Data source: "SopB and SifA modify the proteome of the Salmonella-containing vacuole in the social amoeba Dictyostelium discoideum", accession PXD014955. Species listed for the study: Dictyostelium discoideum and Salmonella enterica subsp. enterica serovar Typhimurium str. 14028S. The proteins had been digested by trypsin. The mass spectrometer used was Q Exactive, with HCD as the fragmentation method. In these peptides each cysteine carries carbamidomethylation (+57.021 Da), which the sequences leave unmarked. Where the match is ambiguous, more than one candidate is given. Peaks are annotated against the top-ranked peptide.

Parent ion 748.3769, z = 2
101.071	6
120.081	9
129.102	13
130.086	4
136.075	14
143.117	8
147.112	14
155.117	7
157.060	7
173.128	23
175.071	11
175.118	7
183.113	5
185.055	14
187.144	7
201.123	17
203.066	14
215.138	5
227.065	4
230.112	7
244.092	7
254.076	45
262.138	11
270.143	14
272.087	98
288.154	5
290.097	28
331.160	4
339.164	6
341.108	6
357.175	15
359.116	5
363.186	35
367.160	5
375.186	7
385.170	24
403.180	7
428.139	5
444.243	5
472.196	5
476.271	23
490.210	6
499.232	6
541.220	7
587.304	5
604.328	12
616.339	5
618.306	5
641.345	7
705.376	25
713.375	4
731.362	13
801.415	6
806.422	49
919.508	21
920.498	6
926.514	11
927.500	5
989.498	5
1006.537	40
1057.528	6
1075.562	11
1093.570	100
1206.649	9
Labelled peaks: 147.112: y1, 262.138: y2, 363.186: y3, 476.271: y4, 604.328: y5, 705.376: y6, 806.422: y7, 919.508: y8, 1006.537: y9, 1093.570: y10, 1206.649: y11, 203.066: b2, 290.097: b3, 403.180: b4, 490.210: b5, 129.102: y1-H2O, 130.086: y1-NH3, 587.304: y5-NH3, 1075.562: y10-H2O, 185.055: b2-H2O, 272.087: b3-H2O, 385.170: b4-H2O, 175.071: a2, 375.186: a4, 173.128: int SI-CO, 183.113: int SI-H2O, 187.144: int LT-CO, 201.123: int SI, 215.138: int LT, 230.112: int TQ, 270.143: int SSI-H2O, 288.154: int SSI, 331.160: int TTQ, 444.243: int LTTQ, 101.071: Q immonium
Call: DSSISSLTTQITDK
Conf.: confident, 99%
Mass error: -1.4 ppm; Matched intensity: 74%; Cleavages seen: 12 of 13; From protein: 26S proteasome non-ATPase regulatory subunit 7 (psmD7, Q54WI8); Residues: 179-192; Protein's organism: Dictyostelium discoideum; Residues the ladder does not order: D1-S2